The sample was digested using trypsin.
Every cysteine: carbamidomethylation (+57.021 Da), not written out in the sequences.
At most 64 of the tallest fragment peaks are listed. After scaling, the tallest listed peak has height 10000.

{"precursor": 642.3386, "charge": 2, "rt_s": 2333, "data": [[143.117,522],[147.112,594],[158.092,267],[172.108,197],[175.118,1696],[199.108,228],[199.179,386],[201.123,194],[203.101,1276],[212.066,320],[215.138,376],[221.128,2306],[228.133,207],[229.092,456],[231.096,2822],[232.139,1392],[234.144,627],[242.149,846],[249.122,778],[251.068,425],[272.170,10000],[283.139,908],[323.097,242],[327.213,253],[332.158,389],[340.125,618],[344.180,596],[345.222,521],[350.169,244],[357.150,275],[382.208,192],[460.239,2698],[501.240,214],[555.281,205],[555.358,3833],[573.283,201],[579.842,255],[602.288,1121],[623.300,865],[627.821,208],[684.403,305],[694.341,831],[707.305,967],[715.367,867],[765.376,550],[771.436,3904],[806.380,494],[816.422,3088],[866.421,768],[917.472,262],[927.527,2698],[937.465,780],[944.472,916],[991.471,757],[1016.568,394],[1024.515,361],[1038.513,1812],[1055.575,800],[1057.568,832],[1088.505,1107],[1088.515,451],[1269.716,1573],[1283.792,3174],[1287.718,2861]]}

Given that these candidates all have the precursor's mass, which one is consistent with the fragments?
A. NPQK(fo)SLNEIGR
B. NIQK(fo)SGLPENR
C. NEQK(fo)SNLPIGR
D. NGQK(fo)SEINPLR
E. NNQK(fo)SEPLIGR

(E)
Counting the matched b and y ions gives 4 for A, 3 for B, 5 for C, 2 for D and 11 for E.

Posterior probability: 90%
Identified fragments: {"y1-NH3": 158.092, "y1": 175.118, "b2-NH3": 212.066, "b2": 229.092, "y2": 232.139, "y3-H2O": 327.213, "b3-NH3": 340.125, "y3": 345.222, "b3": 357.150, "b10²⁺": 555.281, "y5": 555.358, "y6": 684.403, "y7": 771.436, "y8": 927.527, "y9": 1055.575}